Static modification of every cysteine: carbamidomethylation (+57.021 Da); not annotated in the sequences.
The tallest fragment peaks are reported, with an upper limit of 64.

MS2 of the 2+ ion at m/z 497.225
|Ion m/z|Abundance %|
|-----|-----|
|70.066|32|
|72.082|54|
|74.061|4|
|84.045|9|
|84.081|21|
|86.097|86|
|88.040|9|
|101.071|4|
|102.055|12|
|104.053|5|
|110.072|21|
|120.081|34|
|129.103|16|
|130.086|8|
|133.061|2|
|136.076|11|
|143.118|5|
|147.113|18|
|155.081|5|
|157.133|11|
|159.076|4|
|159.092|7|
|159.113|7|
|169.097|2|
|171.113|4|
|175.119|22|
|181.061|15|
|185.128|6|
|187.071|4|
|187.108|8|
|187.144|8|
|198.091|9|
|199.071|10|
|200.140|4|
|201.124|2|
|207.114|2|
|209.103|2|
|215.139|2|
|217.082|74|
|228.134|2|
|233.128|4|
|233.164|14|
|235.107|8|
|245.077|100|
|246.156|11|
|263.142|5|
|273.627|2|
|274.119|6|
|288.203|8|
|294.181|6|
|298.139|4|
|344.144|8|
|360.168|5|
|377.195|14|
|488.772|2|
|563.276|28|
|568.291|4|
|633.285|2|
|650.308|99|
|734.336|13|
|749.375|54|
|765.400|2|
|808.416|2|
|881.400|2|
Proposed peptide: DEVSWMAR 99%
Modified residues: none; Formula: C42H64N12O14S; Monoisotopic mass: 992.4386 Da; Intensity explained: 56%; Measured neutral mass: 992.435 Da
Fragment ions: 245.077 (b2); 650.308 (y5); 217.082 (a2); 749.375 (y6); 72.082 (immonium V); 563.276 (y4); 175.119 (y1); 377.195 (y3); 102.055 (immonium E); 246.156 (y2); 88.040 (a1); 84.045 (immonium E-H2O); 344.144 (b3); 187.108 (VS internal); 159.092 (immonium W); 159.113 (VS-CO internal); 274.119 (SW internal); 360.168 (y3-NH3); 104.053 (immonium M); 273.627 (y4-NH3(2+)); 633.285 (y5-NH3); 169.097 (VS-H2O internal)

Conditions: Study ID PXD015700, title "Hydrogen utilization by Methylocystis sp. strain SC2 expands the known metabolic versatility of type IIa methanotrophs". Sample origin: Methylocystis hydrogenophila. Experimental condition: strain: SC2; material: cells. Digested with trypsin. Instrument | Q Exactive.